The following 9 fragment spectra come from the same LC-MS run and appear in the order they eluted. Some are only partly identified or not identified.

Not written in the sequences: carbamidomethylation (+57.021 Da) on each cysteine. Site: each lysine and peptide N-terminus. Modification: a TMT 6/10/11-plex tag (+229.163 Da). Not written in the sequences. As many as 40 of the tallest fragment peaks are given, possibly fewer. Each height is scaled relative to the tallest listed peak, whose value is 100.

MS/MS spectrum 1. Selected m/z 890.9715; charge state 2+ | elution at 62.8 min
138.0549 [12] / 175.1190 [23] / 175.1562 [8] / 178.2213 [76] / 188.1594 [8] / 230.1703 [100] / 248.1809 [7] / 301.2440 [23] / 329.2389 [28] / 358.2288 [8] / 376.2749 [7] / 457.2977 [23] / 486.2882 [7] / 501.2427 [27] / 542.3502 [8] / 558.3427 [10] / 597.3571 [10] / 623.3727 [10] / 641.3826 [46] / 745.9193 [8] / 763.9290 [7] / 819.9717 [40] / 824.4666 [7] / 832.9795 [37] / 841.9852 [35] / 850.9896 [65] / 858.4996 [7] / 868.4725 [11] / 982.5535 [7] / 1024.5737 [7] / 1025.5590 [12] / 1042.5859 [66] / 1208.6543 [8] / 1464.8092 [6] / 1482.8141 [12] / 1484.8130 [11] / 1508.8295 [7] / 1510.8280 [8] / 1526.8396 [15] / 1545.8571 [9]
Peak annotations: 175.1190: y1; 230.1703: whole tag; 301.2440: a1; 329.2389: b1; 457.2977: b2; 501.2427: y5; 542.3502: int PSK; 558.3427: b3; 641.3826: b4-H3PO4; 841.9852: precursor-H3PO4^2+; 858.4996: y6; 1024.5737: y8-H2O; 1025.5590: y8-NH3; 1042.5859: y8
Candidate sequences:
#1 VQTT[Phospho]PSKPGGDR (confident, 99%)
Calculated mass: 1779.9286 Da
Precursor error: -0.1 ppm
Cleavages seen: 7 of 11
Organism: Mus musculus
Order not fixed by the main ion series: P5-S6, P8-D11

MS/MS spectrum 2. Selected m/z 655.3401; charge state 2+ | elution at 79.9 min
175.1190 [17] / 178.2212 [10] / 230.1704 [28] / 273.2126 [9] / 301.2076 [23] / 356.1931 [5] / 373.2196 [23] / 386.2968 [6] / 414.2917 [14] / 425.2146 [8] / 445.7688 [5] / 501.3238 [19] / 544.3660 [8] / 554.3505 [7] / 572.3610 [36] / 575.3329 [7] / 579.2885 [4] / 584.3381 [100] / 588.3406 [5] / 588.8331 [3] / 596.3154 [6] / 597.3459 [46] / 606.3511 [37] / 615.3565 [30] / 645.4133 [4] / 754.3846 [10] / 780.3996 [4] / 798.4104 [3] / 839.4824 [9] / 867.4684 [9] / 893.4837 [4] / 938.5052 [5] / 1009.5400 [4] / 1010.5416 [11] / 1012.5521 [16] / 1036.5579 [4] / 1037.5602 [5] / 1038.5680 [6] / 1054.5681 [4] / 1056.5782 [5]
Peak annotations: 175.1190: y1; 230.1704: whole tag; 273.2126: a1; 301.2076: b1; 356.1931: y3-NH3; 373.2196: y3; 386.2968: a2; 414.2917: b2; 501.3238: b3; 544.3660: a4; 554.3505: b4-H2O; 572.3610: b4; 606.3511: precursor-H3PO4^2+; 798.4104: y8-H3PO4; 839.4824: b7-H3PO4
Candidate sequences:
#1 AISAPTS[Phospho]PTR (probable, 90%)
#2 AISAPT[Phospho]SPTR (unlikely, 10%)
These differ only in where the modification sits.
Calculated mass: 1308.6642 Da
Precursor error: +1.1 ppm
Cleavages seen: 6 of 9
Organism: Mus musculus
Order not fixed by the main ion series: P5-S7, P8-T9

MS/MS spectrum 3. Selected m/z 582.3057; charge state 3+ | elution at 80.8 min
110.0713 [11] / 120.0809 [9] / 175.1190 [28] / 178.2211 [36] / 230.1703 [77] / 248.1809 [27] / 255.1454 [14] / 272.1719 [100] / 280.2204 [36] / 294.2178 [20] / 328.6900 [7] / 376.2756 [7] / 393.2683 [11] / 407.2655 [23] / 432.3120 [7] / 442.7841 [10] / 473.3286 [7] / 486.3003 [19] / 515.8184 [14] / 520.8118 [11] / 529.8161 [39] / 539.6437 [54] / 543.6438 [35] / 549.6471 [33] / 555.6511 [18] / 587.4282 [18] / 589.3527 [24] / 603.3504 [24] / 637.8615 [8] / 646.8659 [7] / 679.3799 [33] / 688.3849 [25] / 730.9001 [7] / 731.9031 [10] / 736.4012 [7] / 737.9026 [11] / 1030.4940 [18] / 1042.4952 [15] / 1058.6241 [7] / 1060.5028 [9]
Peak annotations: 120.0809: immonium F; 175.1190: y1; 230.1703: whole tag; 255.1454: y2-NH3; 272.1719: y2; 294.2178: b1^2+; 407.2655: b3^2+; 442.7841: b4^2+; 486.3003: b5^2+; 520.8118: b6-H2O^2+; 529.8161: b6^2+; 549.6471: precursor-H3PO4^3+; 587.4282: b1; 603.3504: b7^2+; 637.8615: b8-H2O^2+; 646.8659: b8^2+; 688.3849: b9-H3PO4^2+; 1058.6241: b6; 1060.5028: y10-H3PO4
Candidate sequences:
#1 KPEASSFST[Phospho]PR (probable, 90%)
#2 KPEASSFS[Phospho]TPR (unlikely, 5%)
These differ only in where the modification sits.
Calculated mass: 1743.8962 Da
Precursor error: -0.6 ppm
Cleavages seen: 9 of 10
Organism: Mus musculus
Order not fixed by the main ion series: P2-E3

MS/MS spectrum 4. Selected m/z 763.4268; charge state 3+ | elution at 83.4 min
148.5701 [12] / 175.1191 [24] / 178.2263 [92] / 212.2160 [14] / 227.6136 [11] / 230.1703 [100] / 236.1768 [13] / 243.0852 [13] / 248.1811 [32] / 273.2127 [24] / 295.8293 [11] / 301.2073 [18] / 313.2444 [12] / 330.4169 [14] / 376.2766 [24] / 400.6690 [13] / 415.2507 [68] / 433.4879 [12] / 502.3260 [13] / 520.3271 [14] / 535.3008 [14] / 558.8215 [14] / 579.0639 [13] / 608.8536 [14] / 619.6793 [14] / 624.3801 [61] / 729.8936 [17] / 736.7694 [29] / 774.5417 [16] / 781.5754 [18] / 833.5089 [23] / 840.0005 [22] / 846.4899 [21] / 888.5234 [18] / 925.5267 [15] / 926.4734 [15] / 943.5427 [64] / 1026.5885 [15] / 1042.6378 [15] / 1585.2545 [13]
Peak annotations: 230.1703: whole tag; 273.2127: a1; 301.2073: b1; 376.2766: y1; 415.2507: b2; 520.3271: y3; 624.3801: b8-H3PO4^2+; 840.0005: y13-H3PO4^2+; 846.4899: y7; 888.5234: y14-H3PO4^2+; 925.5267: y8-H2O; 943.5427: y8; 1026.5885: y9-H3PO4
Candidate sequences:
#1 ANPPPTKT[Phospho]PPASASGK (probable, 95%)
Calculated mass: 2287.2546 Da
Precursor error: +1.7 ppm
Cleavages seen: 6 of 15
Organism: Mus musculus
Order not fixed by the main ion series: P3-T8, P10-A13, S14-G15

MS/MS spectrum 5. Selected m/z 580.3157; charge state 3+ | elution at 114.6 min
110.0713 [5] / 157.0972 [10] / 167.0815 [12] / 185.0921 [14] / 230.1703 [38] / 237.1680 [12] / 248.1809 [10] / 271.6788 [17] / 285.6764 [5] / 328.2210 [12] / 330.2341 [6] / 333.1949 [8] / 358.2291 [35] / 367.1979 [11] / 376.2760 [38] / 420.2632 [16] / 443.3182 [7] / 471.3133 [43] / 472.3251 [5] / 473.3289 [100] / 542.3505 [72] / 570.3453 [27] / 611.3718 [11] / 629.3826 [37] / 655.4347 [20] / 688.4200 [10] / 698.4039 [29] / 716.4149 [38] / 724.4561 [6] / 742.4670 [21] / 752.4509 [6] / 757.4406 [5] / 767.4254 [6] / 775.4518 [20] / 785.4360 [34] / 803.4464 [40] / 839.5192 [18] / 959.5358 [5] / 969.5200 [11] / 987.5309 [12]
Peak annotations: 110.0713: immonium H; 230.1703: whole tag; 237.1680: y2^2+; 271.6788: y3-H2O^2+; 376.2760: y1; 473.3289: y2; 542.3505: y3-H2O; 688.4200: y4; 757.4406: y5-H2O; 775.4518: y5
Candidate sequences:
#1 GVLHT[Phospho]FSQSPK (likely, 70%)
#2 GVLHTFSQS[Phospho]PK (unlikely, 15%)
These differ only in where the modification sits.
Organism: Mus musculus

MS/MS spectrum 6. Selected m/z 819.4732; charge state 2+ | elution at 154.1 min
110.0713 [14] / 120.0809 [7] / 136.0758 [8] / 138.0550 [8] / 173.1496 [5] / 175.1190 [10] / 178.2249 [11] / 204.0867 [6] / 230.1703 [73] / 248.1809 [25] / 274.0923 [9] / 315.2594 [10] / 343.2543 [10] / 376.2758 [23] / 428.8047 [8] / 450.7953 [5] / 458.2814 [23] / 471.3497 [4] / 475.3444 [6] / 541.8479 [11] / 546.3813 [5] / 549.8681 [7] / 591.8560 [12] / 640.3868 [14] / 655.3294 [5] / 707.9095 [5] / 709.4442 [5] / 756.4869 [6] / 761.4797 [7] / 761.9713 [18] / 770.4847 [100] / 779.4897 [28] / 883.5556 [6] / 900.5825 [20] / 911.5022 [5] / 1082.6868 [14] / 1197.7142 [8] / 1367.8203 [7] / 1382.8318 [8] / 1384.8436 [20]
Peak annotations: 230.1703: whole tag; 315.2594: a1; 343.2543: b1; 376.2758: y1; 450.7953: y6^2+; 458.2814: b2; 541.8479: y8-H3PO4^2+; 640.3868: b4-H3PO4; 770.4847: precursor-H3PO4^2+; 883.5556: y6-NH3; 900.5825: y6; 1082.6868: y8-H3PO4; 1197.7142: y9-H3PO4
Candidate sequences:
#1 IDIS[Phospho]PSALRK (probable, 90%)
Calculated mass: 1636.9319 Da
Precursor error: -0.0 ppm
Cleavages seen: 4 of 9
Organism: Mus musculus
Order not fixed by the main ion series: I3-S4, P5-R9

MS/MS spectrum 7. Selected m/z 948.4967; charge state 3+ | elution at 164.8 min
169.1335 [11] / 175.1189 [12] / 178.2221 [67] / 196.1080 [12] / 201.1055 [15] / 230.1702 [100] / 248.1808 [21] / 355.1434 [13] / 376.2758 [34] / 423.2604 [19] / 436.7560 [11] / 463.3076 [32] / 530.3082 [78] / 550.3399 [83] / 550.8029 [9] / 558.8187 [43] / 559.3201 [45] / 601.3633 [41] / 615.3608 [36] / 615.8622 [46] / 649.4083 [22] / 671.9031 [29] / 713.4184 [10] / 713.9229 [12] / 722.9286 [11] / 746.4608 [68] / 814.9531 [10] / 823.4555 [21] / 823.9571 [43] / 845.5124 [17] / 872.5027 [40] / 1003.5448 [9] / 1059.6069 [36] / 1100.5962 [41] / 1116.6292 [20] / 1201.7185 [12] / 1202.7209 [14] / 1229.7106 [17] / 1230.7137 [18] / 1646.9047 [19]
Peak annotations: 230.1702: whole tag; 376.2758: y1; 423.2604: b3^2+; 436.7560: y7-H3PO4^2+; 463.3076: y2; 530.3082: b5^2+; 550.3399: y3; 550.8029: y9-H3PO4^2+; 558.8187: b6^2+; 559.3201: b6^2+ 13C; 615.3608: b7^2+; 615.8622: b7^2+ 13C; 649.4083: y4; 671.9031: b8^2+; 713.4184: b9-H2O^2+; 713.9229: b9-H2O^2+ 13C; 746.4608: y5; 823.4555: b11^2+; 845.5124: b3; 872.5027: y7-H3PO4; 1003.5448: y8-H3PO4; 1059.6069: b5; 1100.5962: y9-H3PO4; 1116.6292: b6; 1201.7185: a7; 1202.7209: a7 13C; 1229.7106: b7; 1230.7137: b7 13C
Candidate sequences:
#1 EKEVDGLLTSDPMGS[Phospho]PVSSK (confident, 99%)
Calculated mass: 2842.4644 Da
Precursor error: +1.4 ppm
Cleavages seen: 11 of 19
Organism: Mus musculus
Order not fixed by the main ion series: E1-E3, V4-D5, T9-D11, P12-S15

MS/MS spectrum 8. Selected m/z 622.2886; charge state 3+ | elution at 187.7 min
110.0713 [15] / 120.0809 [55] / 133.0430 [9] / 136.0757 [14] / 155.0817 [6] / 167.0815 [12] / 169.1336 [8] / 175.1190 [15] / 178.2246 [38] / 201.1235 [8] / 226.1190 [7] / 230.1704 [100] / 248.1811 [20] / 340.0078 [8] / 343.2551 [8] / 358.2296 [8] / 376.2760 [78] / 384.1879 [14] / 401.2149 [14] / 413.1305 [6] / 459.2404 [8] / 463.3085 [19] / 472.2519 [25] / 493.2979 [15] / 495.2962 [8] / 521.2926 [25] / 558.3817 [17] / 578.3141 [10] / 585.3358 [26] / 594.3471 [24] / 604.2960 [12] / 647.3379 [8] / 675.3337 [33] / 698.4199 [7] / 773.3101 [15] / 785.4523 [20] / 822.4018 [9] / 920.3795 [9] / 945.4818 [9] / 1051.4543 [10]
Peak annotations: 120.0809: immonium F; 133.0430: immonium C(cam); 175.1190: y1; 230.1704: whole tag; 384.1879: y3-NH3; 401.2149: y3; 472.2519: y4; 585.3358: y5; 604.2960: b4-H3PO4; 675.3337: b5-H3PO4; 698.4199: y6; 773.3101: b5; 785.4523: y7; 822.4018: b6-H3PO4; 920.3795: b6; 945.4818: y8
Candidate sequences:
#1 SMS[Phospho]SAFCSLLAPER (possible, 45%)
#2 SMSS[Phospho]AFCSLLAPER (unlikely, 25%)
#3 S[Phospho]MSSAFCSLLAPER (unlikely, 25%)
These differ only in where the modification sits.
Organism: Mus musculus

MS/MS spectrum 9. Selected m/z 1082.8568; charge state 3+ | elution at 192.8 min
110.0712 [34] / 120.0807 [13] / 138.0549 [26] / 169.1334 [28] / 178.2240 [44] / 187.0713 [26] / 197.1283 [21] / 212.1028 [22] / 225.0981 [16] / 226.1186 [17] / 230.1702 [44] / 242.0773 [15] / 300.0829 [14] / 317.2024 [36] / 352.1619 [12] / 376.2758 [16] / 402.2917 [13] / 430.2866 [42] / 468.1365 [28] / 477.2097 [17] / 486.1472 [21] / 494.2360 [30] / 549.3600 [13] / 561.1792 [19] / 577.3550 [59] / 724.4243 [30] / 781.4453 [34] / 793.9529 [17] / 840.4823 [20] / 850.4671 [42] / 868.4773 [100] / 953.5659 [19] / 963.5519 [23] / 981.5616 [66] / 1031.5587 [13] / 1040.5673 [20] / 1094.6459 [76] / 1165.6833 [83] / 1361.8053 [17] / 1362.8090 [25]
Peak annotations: 110.0712: immonium H; 120.0807: immonium F; 169.1334: int PV-CO; 187.0713: y2-H2O; 197.1283: int PV; 212.1028: int PN; 226.1186: int PQ; 230.1702: whole tag; 317.2024: b1; 402.2917: a2; 430.2866: b2; 494.2360: int PQGPN; 549.3600: a3; 561.1792: y6-H2O; 577.3550: b3; 724.4243: b4; 781.4453: b5; 840.4823: a6; 850.4671: b6-H2O; 868.4773: b6; 953.5659: a7; 963.5519: b7-H2O; 981.5616: b7; 1094.6459: b8; 1165.6833: b9; 1361.8053: b11; 1362.8090: b11 13C
Candidate sequences:
#1 SLFFGSILAPVHS[Phospho]PQGPNPVLAEDSDGEG (likely, 65%)
#2 SLFFGSILAPVHSPQGPNPVLAEDS[Phospho]DGEG (unlikely, 25%)
These differ only in where the modification sits.
Organism: Mus musculus

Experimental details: Source species: Mus musculus. Protein cleavage by trypsin. Fragmentation was carried out by HCD, with Orbitrap Fusion Lumos as the instrument.